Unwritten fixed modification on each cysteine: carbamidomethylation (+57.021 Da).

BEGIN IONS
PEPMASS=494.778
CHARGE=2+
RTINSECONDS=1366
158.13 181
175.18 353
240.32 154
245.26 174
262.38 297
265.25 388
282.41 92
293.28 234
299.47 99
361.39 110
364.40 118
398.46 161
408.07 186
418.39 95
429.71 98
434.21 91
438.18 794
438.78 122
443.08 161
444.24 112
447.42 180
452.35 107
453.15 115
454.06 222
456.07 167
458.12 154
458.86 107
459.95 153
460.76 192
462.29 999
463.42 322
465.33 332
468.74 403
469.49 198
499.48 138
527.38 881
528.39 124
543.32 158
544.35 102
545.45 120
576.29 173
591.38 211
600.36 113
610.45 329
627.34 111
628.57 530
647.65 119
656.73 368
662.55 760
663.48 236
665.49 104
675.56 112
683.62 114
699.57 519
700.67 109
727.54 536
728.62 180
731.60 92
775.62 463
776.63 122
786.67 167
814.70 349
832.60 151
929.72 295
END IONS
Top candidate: RLKEAESR (prob. 0.95)
Mods: none; Elemental formula: C40H73N15O14; Theoretical neutral mass: 987.5461 Da; Intensity explained: 29%; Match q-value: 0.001; Protein match: AT07178p (CG30484;CG30485, Q8MZE9); Location: 508-515; Precursor neutral mass: 987.541 Da; Order taken from the database: L2-K3, A5-E6
Peak identities: {"175.18": "y1", "262.38": "y2", "462.29": "y4", "591.38": "y5", "832.60": "y7", "398.46": "b3", "527.38": "b4", "727.54": "b6", "245.26": "y2-17", "499.48": "a4", "463.42": "y4 isotope", "528.39": "b4 isotope", "728.62": "b6 isotope"}

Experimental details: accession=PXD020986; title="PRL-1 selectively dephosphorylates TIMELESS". Sample: Drosophila melanogaster. Recorded for this sample: strain: S2; material: cells, immunoprecipitated gel band. Digestion enzyme: trypsin. Precursors were fragmented using CID; instrument: LTQ Orbitrap Elite. MS2 resolution: low (0.5 m/z tolerance).